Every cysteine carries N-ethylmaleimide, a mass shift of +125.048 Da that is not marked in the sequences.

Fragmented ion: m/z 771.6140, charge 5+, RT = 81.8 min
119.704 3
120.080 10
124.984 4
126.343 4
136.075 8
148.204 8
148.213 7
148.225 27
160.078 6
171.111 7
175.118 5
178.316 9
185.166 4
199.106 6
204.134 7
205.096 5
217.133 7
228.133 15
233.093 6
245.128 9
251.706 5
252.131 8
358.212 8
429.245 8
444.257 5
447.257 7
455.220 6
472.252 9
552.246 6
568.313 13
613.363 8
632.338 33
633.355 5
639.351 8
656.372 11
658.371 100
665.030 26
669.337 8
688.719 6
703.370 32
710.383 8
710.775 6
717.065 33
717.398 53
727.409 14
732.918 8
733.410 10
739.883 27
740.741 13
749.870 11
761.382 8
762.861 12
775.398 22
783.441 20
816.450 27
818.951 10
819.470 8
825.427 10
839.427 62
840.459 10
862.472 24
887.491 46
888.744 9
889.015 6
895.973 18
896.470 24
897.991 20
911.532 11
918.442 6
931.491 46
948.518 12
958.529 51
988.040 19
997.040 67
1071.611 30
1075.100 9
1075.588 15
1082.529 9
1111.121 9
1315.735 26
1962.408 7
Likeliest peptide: RMTATEALAHPWLAQLAPTASATAQAQRPDLLPSLR
Confidence in the match: fairly confident, 90%
Formula: C169H277N51O50S | Explained intensity: 35% | Backbone bonds with an ion: 13 of 35 | Neutral mass: 3853.034 Da | Order not fixed by the main ion series: R1-H10, P11-L13, A24-L35
Fragment annotation:
175.118,y1
228.133,y4-NH3(2+)
358.212,y3-NH3
447.257,y8-NH3(2+)
665.030,y19(3+)
688.719,y20(3+)
732.918,y13(2+)
739.883,b13(2+)
775.398,b14(2+)
783.441,y14(2+)
818.951,y15(2+)
839.427,b15(2+)
862.472,y16(2+)
895.973,b16(2+)
896.470,b16(2+)+i
897.991,y17(2+)
931.491,b17(2+)
948.518,y18(2+)
988.040,y19-H2O(2+)
997.040,y19(2+)
1082.529,b10

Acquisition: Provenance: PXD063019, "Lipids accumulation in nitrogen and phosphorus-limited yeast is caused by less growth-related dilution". The study covers Yarrowia lipolytica and Rhodotorula toruloides. Recorded for this sample: strain: IFO0880; material: cells; method: label-free data-dependent acquisition, Orbitrap Fusion Lumos. Proteolysis: trypsin. Ions fragmented via HCD.